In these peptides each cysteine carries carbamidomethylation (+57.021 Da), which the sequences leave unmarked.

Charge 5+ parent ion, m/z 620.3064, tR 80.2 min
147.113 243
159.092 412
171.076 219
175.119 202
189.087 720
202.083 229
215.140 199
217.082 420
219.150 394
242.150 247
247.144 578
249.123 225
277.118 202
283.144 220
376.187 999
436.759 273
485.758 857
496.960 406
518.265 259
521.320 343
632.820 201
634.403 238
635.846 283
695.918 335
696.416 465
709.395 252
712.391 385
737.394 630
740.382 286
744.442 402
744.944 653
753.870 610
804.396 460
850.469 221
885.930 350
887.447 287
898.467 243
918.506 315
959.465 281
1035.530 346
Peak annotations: 189.087: a(2); 737.394: b(7); 753.870: y(12)^2; 804.396: y(13)^2; 217.082: b(2); 159.092: immonium W; 712.391: y(6); 885.930: y(14)^2; 1035.530: y(8); 521.320: internal PRGPL; 959.465: y(15)^2; 518.265: y(8)^2; 709.395: a(7); 147.113: y(1); 898.467: y(7); 634.403: internal PRGPLI; 850.469: b(8)
Sequences that fit:
1) SEPRGPLINSEFYTGWLDHWGQRHSK (0.90)
Mods: none
Precursor mass error: +0.1 ppm
Share of listed intensity explained: 43%
Bonds covered: 11 of 25
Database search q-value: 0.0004

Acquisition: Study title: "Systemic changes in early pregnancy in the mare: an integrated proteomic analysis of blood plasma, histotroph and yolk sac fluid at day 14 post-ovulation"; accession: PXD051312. The sample material stems from Equus caballus. Enzymatic digestion was performed using trypsin. Precursor fragmentation: HCD.